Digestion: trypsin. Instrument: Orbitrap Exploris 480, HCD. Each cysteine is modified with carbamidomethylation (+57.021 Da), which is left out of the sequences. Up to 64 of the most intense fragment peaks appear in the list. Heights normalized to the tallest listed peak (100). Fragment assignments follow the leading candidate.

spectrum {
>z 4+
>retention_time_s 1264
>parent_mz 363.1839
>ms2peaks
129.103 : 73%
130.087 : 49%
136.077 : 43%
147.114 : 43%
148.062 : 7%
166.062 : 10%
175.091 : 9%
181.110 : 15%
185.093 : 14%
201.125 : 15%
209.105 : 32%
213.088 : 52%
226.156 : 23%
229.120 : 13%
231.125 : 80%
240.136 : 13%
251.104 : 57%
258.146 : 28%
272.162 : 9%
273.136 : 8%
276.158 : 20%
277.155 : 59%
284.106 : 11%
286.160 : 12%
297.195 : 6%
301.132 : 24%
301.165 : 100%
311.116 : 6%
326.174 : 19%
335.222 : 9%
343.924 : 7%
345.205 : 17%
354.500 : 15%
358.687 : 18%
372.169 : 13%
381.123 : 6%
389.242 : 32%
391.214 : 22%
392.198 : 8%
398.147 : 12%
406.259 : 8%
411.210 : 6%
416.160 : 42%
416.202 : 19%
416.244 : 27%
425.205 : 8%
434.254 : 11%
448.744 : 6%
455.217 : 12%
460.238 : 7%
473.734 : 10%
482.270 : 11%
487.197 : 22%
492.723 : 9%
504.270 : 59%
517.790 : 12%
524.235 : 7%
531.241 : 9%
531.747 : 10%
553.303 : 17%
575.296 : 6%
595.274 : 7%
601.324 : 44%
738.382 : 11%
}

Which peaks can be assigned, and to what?
147.114 -> y1 +K, 276.158 -> y2 +E, 389.242 -> y3 +L, 504.270 -> y4 +D, 601.324 -> y5 +P, 301.165 -> y5 2+, 738.382 -> y6 +H, 482.270 -> y8 2+ +PK, 517.790 -> y9 2+ +A, 391.214 -> y10 3+ +H, 416.160 -> b3 +DYH, 487.197 -> b4 +A, 425.205 -> b7 2+ +PKH, 473.734 -> b8 2+ +P, 354.500 -> b9 3+ +D, 392.198 -> b10 3+ +L, 129.103 -> y1-H2O, 130.087 -> y1-NH3, 258.146 -> y2-H2O, 398.147 -> b3-H2O, 416.202 -> b7-H2O 2+, 251.104 -> a2, 358.687 -> parent-H2O 4+, 181.110 -> int HA-CO, 185.093 -> int PD-CO, 201.125 -> int DL-CO, 209.105 -> int HA, 213.088 -> int PD, 226.156 -> int PK, 229.120 -> int DL, 273.136 -> int YH-CO, 297.195 -> int APK, 301.132 -> int YH, 326.174 -> int PDL, 372.169 -> int YHA, 434.254 -> int HAPK, 455.217 -> int PDLE, 575.296 -> int PKHPD, 136.077 -> Imm-Y

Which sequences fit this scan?
DYHAPKHPDLEK
Confidence in the match: 99%

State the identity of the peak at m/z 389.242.
m/z 389.242 represents y3, namely the last 3 residues (LEK), charge 1+.

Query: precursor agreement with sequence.
Error in ppm: +1.1 (calculated m/z 363.1835).

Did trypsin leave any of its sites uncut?
1, after K6.